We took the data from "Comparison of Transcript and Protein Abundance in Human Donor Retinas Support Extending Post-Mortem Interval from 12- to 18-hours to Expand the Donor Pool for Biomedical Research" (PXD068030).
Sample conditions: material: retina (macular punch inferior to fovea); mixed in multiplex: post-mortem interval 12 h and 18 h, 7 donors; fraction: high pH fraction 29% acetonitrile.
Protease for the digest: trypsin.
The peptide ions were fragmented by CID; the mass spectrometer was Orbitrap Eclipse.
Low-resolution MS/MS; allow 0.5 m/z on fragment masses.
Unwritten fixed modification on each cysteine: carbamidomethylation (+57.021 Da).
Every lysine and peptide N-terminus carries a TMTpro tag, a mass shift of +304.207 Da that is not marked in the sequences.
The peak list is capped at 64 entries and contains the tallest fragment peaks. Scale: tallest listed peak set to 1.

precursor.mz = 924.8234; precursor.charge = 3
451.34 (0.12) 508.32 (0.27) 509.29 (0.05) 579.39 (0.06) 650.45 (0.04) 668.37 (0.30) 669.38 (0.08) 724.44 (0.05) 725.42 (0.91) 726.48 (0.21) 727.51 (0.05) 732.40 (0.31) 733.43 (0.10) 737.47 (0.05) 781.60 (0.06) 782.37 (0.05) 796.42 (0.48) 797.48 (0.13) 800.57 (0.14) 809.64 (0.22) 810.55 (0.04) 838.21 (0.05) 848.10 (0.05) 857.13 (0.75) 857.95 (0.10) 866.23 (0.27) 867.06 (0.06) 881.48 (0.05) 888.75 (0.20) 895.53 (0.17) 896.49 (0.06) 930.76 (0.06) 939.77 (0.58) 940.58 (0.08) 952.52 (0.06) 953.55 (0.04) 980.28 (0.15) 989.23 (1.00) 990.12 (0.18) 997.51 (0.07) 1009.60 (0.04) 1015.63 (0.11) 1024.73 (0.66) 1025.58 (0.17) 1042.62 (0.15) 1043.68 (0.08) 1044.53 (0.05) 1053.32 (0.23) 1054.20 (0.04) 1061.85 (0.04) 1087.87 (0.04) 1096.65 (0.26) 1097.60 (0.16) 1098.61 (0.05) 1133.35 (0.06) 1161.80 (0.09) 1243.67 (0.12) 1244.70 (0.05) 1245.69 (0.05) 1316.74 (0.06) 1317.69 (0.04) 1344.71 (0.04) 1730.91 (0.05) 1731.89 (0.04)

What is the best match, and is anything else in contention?
PGGSEPPAVFTGDTLFVAGCGK
Assignment confidence: firm, 99%
Other contenders: none in contention

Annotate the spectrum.
  989.23 b17^2+
  725.42 y4
  857.13 b15-18^2+
  1024.73 b18^2+
  939.77 b16^2+
  796.42 y5
  732.40 b5
  668.37 y3
  866.23 b15^2+
  508.32 y2
  1096.65 b9
  1053.32 b19^2+
  809.64 b14^2+
  726.48 y4 iso1
  888.75 y14^2+
  895.53 y6
  1097.60 b9 iso1
  1042.62 y7
  980.28 b17-18^2+
  800.57 b14-18^2+
  797.48 y5 iso1
  451.34 y1
  1243.67 b10
  1015.63 b18-18^2+
  733.43 b5 iso1
  1161.80 b21^2+
  1043.68 y7 iso1
  669.38 y3 iso1
  997.51 b8
  896.49 y6 iso1
  509.29 y2 iso1
  1730.91 b15
  1244.70 b10 iso1
  1731.89 b15 iso1
  1344.71 b11
  650.45 y3-18

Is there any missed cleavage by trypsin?
There are none.

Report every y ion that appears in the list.
y1, y2, y3, y4, y5, y6, y7 and y14.

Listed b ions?
b5, b8, b9, b10, b11, b14, b15, b16, b17, b18, b19 and b21.